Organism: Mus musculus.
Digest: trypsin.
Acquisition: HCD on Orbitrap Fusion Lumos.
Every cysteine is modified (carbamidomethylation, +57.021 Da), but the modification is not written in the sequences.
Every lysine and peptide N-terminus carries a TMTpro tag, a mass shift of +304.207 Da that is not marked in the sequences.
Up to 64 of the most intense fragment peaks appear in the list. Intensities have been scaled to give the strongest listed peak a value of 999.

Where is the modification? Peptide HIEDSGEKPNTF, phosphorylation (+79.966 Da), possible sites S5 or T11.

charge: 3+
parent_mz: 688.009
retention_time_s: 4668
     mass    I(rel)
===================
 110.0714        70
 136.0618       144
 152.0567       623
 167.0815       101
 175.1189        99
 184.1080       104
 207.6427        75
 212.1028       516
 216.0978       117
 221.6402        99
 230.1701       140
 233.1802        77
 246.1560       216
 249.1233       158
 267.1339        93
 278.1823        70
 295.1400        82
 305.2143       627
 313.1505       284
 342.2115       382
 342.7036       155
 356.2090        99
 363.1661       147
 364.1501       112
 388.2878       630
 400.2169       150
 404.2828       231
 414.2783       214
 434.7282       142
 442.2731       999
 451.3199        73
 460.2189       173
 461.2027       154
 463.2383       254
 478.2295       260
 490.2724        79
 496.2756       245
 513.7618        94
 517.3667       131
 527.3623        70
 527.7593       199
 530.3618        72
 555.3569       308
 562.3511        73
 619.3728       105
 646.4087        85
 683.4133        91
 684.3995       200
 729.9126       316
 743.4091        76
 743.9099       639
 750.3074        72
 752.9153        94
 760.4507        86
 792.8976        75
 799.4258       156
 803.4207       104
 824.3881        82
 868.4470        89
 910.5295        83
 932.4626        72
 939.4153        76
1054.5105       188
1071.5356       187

Result: site S5, HIEDS[Phospho]GEKPNTF. Ion(s) y2 at 267.1339, y4 at 478.2295 and y5 at 910.5295: match for S5, no match for T11.

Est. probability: 99%
Fragment annotation: 267.1339 (y2); 478.2295 (y4); 910.5295 (y5); 442.2731 (b1); 221.6402 (b1²⁺); 555.3569 (b2); 278.1823 (b2²⁺); 684.3995 (b3); 342.7036 (b3²⁺); 799.4258 (b4); 400.2169 (b4²⁺); 792.8976 (b8²⁺); 249.1233 (y2-H2O); 363.1661 (y3-H2O); 364.1501 (y3-NH3); 460.2189 (y4-H2O); 461.2027 (y4-NH3); 868.4470 (b5-H3PO4); 434.7282 (b5-H3PO4²⁺); 463.2383 (b6-H3PO4²⁺); 1054.5105 (b7-H3PO4); 527.7593 (b7-H3PO4²⁺); 743.9099 (b8-H3PO4²⁺); 414.2783 (a1); 527.3623 (a2); 184.1080 (internal PN-CO); 212.1028 (internal PN); 216.0978 (internal NT); 295.1400 (internal PNT-H2O); 313.1505 (internal PNT); 530.3618 (internal KP); 562.3511 (internal EK); 619.3728 (internal GEK); 110.0714 (H immonium); 305.2143 (tag ion)